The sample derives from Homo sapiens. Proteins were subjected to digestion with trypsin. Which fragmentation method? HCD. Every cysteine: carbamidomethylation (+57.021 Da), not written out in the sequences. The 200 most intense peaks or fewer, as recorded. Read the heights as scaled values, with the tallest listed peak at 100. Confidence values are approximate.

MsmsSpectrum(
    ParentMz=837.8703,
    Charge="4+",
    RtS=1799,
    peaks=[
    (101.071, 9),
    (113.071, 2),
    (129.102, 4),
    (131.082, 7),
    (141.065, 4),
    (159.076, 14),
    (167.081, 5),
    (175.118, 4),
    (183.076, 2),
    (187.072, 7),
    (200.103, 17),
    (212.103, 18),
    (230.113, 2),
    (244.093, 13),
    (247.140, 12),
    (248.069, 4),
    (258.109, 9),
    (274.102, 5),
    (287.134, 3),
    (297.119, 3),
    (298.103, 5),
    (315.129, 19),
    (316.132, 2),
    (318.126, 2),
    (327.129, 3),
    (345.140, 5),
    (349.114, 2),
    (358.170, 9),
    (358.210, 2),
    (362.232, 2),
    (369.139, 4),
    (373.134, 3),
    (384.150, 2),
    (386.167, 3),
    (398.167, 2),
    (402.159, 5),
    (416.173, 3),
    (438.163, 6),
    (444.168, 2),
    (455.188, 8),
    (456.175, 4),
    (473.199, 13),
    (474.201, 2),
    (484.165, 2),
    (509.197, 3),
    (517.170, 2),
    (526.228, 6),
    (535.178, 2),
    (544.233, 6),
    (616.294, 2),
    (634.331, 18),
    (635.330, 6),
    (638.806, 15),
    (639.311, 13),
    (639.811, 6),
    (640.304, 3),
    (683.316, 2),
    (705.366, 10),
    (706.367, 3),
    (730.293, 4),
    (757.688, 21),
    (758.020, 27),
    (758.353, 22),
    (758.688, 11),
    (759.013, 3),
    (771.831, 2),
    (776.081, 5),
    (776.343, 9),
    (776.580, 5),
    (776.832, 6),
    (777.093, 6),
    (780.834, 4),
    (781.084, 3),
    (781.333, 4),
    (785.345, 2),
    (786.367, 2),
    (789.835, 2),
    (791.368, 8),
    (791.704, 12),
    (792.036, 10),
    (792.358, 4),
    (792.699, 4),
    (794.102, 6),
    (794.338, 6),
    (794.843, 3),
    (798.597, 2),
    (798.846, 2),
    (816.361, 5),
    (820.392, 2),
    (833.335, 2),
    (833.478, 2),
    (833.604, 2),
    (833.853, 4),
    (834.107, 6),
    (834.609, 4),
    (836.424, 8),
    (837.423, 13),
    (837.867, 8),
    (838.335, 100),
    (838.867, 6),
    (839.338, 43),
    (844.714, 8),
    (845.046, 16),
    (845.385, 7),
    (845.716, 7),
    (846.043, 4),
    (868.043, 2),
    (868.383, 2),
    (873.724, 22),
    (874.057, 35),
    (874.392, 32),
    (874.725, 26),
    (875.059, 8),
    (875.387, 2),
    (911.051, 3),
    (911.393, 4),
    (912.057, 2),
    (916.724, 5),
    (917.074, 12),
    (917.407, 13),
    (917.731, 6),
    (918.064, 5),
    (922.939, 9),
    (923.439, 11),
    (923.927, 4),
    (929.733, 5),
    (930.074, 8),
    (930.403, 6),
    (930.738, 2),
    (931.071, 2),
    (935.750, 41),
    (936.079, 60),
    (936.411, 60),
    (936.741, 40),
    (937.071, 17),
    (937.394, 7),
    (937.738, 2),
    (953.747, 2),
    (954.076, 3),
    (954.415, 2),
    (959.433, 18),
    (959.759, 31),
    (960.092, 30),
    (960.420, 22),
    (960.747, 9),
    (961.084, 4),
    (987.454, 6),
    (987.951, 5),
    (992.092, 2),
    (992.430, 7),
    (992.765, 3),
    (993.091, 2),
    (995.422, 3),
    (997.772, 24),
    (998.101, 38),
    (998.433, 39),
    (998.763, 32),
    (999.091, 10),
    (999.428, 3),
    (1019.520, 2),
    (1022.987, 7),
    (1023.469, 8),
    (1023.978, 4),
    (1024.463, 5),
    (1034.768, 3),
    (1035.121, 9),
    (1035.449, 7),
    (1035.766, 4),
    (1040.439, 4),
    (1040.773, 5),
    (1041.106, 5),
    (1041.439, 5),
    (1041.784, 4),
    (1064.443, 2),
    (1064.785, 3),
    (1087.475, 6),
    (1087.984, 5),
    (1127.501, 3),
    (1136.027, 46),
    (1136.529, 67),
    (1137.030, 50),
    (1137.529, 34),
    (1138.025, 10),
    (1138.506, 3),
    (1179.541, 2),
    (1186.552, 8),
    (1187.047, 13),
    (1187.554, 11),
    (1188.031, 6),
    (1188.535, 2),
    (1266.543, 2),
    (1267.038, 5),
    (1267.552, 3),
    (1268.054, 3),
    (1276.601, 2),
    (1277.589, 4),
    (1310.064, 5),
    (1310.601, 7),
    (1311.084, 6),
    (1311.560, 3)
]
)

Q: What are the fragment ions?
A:
1136.53 y20 2+ isotope
936.08 y25 3+ isotope
936.41 y25 3+ 2nd isotope
1137.03 y20 2+ 2nd isotope
1136.03 y20 2+
935.75 y25 3+
936.74 y25 3+ 3rd isotope
998.43 y27 3+ 2nd isotope
998.10 y27 3+ isotope
874.06 y23 3+ isotope
1137.53 y20 2+ 3rd isotope
874.39 y23 3+ 2nd isotope
998.76 y27 3+ 3rd isotope
758.02 y20 3+ isotope
874.73 y23 3+ 3rd isotope
997.77 y27 3+
758.35 y20 3+ 2nd isotope
873.72 y23 3+
757.69 y20 3+
315.13 internal-AQD
634.33 y5
212.10 b3-H2O
959.43 y26 3+
200.10 internal-AQ
845.05 y22 3+ isotope
638.81 y11 2+
159.08 b2
639.31 y11 2+ isotope
244.09 internal-QD
1187.05 y21 2+ isotope
473.20 b5
791.70 y21 3+ isotope
758.69 y20 3+ 3rd isotope
923.44 y16 2+ isotope
1187.55 y21 2+ 2nd isotope
792.04 y21 3+ 2nd isotope
705.37 y6
358.17 b4
258.11 internal-AGE
922.94 y16 2+
101.07 imm(Q)
791.37 y21 3+
837.87 precursor 4+
455.19 b5-H2O
844.71 y22 3+
1186.55 y21 2+
187.07 internal-DA
845.39 y22 3+ 2nd isotope
1022.99 y18 2+
131.08 a2
845.72 y22 3+ 3rd isotope
639.81 y11 2+ 2nd isotope
526.23 b6-H2O
544.23 b6
987.45 y17 2+
834.11 precursor-NH3 4+ 2nd isotope
635.33 y5 isotope
987.95 y17 2+ isotope
1041.11 y28 3+ 2nd isotope
1040.77 y28 3+ isotope
1041.44 y28 3+ 3rd isotope
274.10 internal-GES
345.14 internal-AGES
1310.06 y23 2+
916.72 y24 3+
402.16 internal-SAQD
833.85 precursor-NH3 4+ isotope
248.07 internal-SC
141.07 b2-H2O
175.12 y1
456.18 b5-NH3
1040.44 y28 3+
730.29 b8
287.13 internal-SAQ
640.30 internal-PEAEGR
373.13 internal-DAGE
386.17 internal-AQDA
1127.50 y20-NH3 2+
706.37 y6 isotope
474.20 b5 isotope
833.48 y7
230.11 b3
1276.60 y11
316.13 internal-AQD isotope
833.60 precursor-NH3 4+
1266.54 y22 2+
1019.52 y9
1179.54 y10

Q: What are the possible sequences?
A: ASAQDAGESCTPEAEGRPEEPCGEKAPAYQR
Chance of being right: 0.99

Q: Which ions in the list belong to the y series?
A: y1, y5, y6, y7, y9, y10, y11, y16, y17, y18, y20, y21, y22, y23, y24, y25, y26, y27 and y28.

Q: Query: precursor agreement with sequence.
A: Computed m/z 837.8678, giving +3.0 ppm error.

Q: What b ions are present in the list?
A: b2, b3, b4, b5, b6 and b8.

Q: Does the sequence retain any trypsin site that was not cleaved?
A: 1 missed: after K25.